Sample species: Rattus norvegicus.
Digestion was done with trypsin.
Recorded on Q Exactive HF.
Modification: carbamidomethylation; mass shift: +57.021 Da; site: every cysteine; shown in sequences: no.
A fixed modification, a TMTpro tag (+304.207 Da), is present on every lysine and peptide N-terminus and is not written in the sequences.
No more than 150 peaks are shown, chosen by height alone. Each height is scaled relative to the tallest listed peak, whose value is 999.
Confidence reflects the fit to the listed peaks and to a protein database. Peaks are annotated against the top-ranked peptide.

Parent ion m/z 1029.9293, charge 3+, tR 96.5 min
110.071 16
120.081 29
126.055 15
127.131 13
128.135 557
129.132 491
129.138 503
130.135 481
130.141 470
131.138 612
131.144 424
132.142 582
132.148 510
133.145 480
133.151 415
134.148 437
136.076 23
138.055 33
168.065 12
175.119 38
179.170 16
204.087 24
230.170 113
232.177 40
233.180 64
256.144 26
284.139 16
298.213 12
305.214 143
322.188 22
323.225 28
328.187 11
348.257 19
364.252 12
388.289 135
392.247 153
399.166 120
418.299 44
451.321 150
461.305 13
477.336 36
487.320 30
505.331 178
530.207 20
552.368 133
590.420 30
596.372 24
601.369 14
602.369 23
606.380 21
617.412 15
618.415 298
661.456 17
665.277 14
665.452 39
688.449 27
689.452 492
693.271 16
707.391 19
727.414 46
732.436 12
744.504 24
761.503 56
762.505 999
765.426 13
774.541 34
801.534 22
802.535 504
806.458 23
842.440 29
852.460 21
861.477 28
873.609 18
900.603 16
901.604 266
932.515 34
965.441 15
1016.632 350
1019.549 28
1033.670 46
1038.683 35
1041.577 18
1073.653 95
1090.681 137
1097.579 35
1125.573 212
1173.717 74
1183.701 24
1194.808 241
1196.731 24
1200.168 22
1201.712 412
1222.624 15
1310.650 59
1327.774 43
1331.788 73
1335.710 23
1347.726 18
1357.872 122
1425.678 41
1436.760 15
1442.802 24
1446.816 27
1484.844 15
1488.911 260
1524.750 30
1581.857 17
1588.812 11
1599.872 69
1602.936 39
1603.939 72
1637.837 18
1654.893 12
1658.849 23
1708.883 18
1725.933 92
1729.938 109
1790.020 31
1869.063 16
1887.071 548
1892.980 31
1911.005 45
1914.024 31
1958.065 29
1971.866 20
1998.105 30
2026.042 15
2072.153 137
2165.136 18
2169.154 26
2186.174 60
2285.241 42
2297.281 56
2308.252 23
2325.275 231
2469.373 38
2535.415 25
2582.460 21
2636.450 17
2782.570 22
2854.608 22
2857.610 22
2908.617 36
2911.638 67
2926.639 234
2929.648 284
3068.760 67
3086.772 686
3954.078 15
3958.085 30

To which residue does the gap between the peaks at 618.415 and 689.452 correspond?
The distance between the peaks is 71.037, which fits the residue mass of alanine (A), 71.037.

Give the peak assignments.
451.321	y1
552.368	y2
665.452	y3
762.505	y4
1194.808	y5
1357.872	y6
1488.911	y7
1603.939	y8
1790.020	y9
1887.071	y10
2072.153	y12
1200.168	y15 2+
392.247	b1
505.331	b2
618.415	b3
689.452	b4
802.535	b5
901.604	b6
1016.632	b7
1073.653	b8
1201.712	b9
1484.844	b11
1599.872	b12
1869.063	y10-H2O
1998.105	y11-NH3
2169.154	y13-H2O
487.320	b2-H2O
1183.701	b9-H2O
1581.857	b12-H2O
2308.252	b15-H2O
364.252	a1
477.336	a2
590.420	a3
661.456	a4
774.541	a5
873.609	a6
1173.717	a9
256.144	internal PW-CO
284.139	internal PW
298.213	internal ILA
328.187	internal LVD
399.166	internal PWD
530.207	internal PWDM
596.372	internal YK
693.271	internal PWDMY
727.414	internal MYK
842.440	internal DMYK
1125.573	internal PWDMYK
136.076	imm. Y
305.214	whole tag
127.131	reporter ion
128.135	reporter ion
129.132	reporter ion
129.138	reporter ion
130.135	reporter ion
130.141	reporter ion
131.138	reporter ion
131.144	reporter ion
132.142	reporter ion
132.148	reporter ion
133.145	reporter ion
133.151	reporter ion
134.148	reporter ion

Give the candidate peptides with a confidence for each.
- SILALVDGQPWDMYKPLTK | confident, 99%

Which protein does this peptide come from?
Mitochondrial ribosomal protein L39 (Mrpl39, A0A8I6A9P7), residues 100 to 118.